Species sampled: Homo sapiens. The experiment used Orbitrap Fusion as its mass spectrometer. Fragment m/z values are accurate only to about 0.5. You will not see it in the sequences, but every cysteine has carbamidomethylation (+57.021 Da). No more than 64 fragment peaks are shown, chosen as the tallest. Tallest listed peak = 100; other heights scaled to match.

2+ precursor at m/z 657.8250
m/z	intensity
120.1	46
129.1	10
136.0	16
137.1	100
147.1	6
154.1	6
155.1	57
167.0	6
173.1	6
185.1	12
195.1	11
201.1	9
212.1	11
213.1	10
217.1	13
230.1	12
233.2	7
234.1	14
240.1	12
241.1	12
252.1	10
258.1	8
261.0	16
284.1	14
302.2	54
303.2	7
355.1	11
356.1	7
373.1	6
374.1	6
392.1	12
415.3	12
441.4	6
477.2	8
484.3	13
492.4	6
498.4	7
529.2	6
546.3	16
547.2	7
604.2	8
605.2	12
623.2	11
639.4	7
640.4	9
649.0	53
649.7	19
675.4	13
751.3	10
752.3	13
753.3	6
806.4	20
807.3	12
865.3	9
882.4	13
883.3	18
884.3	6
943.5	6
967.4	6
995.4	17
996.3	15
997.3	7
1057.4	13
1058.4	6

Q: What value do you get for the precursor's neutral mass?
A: Result 1313.635 Da; calc: (m/z − 1.00728) × 2.

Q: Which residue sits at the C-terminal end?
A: Lysine, written K.

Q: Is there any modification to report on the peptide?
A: Yes, it carries a heavy SILAC label on K4 and a heavy SILAC label on K10.

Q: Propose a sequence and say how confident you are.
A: QEDK[Label:13C(6)15N(2)]MEMLFK[Label:13C(6)15N(2)] 0.99

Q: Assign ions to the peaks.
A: 137.1: y_1-H2O | 155.1: y_1 | 302.2: y_2 | 649.0: precursor-H2O^2 | 120.1: F immonium | 806.4: y_6 | 883.3: b_7-NH3 | 995.4: b_8-H2O | 546.3: y_4 | 284.1: y_2-H2O | 752.3: b_6-NH3 | 882.4: b_7-H2O | 1057.4: y_8 | 675.4: y_5 | 807.3: y_6+i | 240.1: b_2-H2O | 415.3: y_3 | 230.1: a_2 | 355.1: b_3-H2O | 623.2: b_5-NH3 | 751.3: b_6-H2O | 258.1: b_2 | 547.2: y_4+i | 884.3: b_7-NH3+i | 373.1: b_3 | 1058.4: y_8+i | 753.3: b_6-NH3+i

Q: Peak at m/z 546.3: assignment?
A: m/z 546.3, ion y_4, the last 4 residues (MLFK), charge 1+.